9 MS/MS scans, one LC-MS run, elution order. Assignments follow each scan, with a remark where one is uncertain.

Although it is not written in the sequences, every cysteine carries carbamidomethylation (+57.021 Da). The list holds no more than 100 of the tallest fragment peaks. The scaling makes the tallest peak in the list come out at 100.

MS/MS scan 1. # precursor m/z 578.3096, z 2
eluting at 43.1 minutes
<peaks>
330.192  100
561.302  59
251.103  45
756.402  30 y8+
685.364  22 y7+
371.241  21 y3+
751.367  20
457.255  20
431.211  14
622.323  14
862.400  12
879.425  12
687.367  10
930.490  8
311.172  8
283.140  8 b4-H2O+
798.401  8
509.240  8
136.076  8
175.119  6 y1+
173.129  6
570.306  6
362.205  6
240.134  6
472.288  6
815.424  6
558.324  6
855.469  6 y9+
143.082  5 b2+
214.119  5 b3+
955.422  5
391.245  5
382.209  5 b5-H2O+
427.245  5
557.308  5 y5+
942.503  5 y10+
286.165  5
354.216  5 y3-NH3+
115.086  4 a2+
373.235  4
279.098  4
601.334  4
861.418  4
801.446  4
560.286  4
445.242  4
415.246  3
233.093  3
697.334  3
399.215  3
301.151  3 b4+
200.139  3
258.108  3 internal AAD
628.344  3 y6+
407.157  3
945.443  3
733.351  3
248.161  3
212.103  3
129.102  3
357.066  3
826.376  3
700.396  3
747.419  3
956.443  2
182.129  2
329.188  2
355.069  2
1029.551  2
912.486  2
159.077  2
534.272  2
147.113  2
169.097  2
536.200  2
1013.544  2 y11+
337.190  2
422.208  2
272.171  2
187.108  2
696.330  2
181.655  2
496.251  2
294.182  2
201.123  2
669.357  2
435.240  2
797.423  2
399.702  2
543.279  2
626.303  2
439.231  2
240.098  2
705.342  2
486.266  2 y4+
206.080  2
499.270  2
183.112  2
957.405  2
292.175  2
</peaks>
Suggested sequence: AAASVAGAADPVR
Confidence: very strong
Mass error: +0.2 ppm
Intensity explained: 20%
Apparently also in the isolation window: DYQELM(ox)NTK/2 at m/z 579.26, with 147.113 [y1+], 248.161 [y2+], 279.098 [b2+], 362.205 [y3+], 407.157 [b3+], 509.240 [y4+], 536.200 [b4+], 622.323 [y5+], 751.367 [y6+], 879.425 [y7+]

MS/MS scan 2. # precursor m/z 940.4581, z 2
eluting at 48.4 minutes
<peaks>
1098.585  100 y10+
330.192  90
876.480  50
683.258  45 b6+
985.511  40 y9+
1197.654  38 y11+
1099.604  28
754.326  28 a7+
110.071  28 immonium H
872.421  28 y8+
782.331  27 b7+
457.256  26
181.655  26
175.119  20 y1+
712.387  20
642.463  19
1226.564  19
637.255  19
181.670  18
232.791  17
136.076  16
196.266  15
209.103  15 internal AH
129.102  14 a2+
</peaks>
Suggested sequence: GVNCDHVLISETAHTAR
Confidence: strong
Mass error: +0.5 ppm
Intensity explained: 51%

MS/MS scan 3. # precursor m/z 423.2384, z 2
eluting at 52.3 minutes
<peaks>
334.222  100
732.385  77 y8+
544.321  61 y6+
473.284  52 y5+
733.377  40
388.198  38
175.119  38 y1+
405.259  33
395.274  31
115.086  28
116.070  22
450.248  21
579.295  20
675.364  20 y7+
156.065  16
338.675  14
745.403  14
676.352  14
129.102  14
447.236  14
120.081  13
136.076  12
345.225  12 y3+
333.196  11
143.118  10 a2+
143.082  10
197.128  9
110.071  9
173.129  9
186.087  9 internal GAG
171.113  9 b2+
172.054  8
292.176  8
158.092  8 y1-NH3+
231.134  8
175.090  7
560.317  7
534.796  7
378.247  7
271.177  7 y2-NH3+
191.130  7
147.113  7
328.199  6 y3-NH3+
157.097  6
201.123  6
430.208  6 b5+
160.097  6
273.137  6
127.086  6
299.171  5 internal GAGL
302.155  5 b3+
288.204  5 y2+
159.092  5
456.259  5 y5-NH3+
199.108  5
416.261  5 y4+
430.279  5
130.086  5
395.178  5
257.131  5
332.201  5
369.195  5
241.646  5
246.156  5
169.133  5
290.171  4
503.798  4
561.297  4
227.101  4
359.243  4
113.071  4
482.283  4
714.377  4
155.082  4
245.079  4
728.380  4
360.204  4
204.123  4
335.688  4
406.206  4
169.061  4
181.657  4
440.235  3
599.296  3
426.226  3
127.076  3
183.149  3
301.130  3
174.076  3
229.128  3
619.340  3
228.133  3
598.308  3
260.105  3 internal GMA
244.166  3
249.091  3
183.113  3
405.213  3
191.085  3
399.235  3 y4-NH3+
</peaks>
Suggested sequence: LGMAGAGLR
Confidence: very strong
Mass error: +3.9 ppm
Intensity explained: 31%

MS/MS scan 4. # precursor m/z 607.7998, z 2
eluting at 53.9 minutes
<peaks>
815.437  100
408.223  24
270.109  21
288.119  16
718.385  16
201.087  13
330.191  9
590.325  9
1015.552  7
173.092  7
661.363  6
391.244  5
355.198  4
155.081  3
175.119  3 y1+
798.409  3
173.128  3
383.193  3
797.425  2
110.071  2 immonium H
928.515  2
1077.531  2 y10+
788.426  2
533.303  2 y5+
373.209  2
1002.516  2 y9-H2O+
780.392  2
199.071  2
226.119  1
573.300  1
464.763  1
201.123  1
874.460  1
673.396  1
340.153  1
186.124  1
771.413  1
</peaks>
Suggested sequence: HGETAWSTLGR
Confidence: strong
Mass error: +0.9 ppm
Intensity explained: 4%

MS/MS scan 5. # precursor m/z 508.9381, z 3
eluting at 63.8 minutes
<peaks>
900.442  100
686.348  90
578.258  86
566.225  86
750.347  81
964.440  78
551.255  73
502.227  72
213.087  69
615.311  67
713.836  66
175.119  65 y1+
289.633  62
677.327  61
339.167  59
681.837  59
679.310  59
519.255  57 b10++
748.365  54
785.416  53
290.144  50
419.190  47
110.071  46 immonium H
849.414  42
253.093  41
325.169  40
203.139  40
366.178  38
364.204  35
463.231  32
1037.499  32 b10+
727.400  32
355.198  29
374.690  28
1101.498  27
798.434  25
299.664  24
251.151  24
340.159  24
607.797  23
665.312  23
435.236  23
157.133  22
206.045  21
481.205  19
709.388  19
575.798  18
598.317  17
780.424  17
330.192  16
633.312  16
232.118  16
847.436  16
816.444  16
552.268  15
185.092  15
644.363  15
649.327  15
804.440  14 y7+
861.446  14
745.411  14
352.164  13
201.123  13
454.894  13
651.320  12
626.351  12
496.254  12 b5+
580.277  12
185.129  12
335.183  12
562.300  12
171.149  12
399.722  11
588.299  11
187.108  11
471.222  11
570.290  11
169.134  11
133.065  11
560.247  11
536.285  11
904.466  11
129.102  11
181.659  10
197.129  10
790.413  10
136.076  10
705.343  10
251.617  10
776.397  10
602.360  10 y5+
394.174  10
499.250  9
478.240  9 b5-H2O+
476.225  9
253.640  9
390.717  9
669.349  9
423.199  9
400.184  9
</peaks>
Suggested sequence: HASVTPQAMNTVLR
Confidence: moderate
Apparently also in the isolation window: VPDIHDVALM(ox)EDR/3 at m/z 509.25, with 197.129 [b2+], 419.190 [y3+], 562.300 [b5+], 566.225 [y4+], 677.327 [b6+], 679.310 [y5+], 750.347 [y6+], 776.397 [b7+], 847.436 [b8+], 849.414 [y7+], 964.440 [y8+], 1101.498 [y9+]

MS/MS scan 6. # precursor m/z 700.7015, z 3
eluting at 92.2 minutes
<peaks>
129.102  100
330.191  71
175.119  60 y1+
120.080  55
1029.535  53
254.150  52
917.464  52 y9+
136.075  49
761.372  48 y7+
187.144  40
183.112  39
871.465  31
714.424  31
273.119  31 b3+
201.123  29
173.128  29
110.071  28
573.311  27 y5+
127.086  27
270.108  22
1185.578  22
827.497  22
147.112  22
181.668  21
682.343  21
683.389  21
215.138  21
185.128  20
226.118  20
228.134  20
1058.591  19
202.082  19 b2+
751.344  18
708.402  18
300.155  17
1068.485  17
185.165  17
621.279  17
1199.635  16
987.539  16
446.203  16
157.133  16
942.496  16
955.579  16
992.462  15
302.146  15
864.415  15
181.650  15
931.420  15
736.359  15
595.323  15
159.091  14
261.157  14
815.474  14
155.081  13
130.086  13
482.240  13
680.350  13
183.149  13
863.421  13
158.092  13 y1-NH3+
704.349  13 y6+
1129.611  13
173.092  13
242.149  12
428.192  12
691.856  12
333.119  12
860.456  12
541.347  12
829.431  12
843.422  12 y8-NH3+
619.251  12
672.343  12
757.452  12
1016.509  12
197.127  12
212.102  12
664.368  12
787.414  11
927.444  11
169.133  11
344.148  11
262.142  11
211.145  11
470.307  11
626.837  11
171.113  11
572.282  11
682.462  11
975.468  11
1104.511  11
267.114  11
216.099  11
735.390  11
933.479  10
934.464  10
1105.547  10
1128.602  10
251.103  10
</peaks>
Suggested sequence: SNAIVIAADGATVGVGMGQVNR
Confidence: strong
Mass error: +1.6 ppm
Intensity explained: 14%

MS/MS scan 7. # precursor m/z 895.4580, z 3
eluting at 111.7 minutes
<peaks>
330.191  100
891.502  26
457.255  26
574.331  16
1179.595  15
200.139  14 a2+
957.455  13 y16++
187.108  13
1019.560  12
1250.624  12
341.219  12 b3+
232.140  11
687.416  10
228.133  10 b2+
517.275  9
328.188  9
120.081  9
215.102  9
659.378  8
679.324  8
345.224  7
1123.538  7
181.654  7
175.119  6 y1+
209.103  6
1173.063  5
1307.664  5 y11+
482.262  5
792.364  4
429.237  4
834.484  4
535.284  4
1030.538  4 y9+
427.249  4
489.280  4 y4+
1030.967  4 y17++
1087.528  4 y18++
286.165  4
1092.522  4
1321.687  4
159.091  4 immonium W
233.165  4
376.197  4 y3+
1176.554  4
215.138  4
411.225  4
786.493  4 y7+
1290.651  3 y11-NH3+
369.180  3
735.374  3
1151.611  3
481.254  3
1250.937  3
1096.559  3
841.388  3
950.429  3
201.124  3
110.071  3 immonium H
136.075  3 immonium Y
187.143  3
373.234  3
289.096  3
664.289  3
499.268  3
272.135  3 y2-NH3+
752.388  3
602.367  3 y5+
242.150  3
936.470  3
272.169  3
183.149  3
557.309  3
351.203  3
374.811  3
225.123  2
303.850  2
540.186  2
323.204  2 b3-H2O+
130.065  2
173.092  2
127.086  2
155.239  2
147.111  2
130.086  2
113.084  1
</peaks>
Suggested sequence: NLLVAIM(ox)PWEGHNYEDAIILSNR
Confidence: very strong
Mass error: +3.5 ppm
Intensity explained: 18%
Apparently also in the isolation window: DVLTASDFWGGAGSAACQGFITQLGR/3 at m/z 895.76, with 215.102 [b2+], 232.140 [y2+], 328.188 [b3+], 345.224 [y3+], 429.237 [b4+], 574.331 [y5+], 687.416 [y6+], 834.484 [y7+], 891.502 [y8+], 1019.560 [y9+], 1179.595 [y10+]

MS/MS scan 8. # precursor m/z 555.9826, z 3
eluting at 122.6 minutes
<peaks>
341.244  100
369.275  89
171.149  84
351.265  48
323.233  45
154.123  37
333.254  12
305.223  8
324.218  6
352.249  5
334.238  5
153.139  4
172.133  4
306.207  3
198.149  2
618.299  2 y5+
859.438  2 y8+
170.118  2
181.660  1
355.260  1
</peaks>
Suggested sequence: AEVAPILLGAIADAWR
Confidence: weak

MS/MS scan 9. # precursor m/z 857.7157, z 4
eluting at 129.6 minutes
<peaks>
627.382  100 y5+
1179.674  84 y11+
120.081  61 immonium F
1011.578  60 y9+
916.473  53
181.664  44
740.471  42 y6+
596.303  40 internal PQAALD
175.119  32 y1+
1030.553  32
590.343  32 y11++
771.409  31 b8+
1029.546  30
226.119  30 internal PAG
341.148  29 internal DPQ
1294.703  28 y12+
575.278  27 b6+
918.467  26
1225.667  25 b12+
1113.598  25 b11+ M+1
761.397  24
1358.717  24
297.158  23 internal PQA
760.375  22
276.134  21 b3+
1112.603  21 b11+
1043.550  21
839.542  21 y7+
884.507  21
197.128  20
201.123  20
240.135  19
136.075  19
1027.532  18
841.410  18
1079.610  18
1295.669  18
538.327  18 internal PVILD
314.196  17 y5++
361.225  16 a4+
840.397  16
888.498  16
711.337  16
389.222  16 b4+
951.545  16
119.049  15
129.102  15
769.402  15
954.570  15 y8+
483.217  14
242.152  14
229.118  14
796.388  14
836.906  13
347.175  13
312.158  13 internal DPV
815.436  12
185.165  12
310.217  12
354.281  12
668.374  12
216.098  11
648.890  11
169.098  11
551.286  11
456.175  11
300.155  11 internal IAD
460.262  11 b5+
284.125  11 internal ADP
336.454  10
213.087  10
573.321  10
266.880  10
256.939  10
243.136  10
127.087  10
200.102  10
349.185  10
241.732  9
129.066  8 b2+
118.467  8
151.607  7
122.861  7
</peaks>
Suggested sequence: AGFIADPVILDLIEADPQAALDPAGDVLPELIR
Confidence: very strong
Mass error: +1.5 ppm
Intensity explained: 50%

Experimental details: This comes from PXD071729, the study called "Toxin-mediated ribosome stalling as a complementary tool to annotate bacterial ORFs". The sample analysed here came from Mycobacterium tuberculosis H37Rv. The protease used was trypsin. The instrument was Orbitrap Eclipse.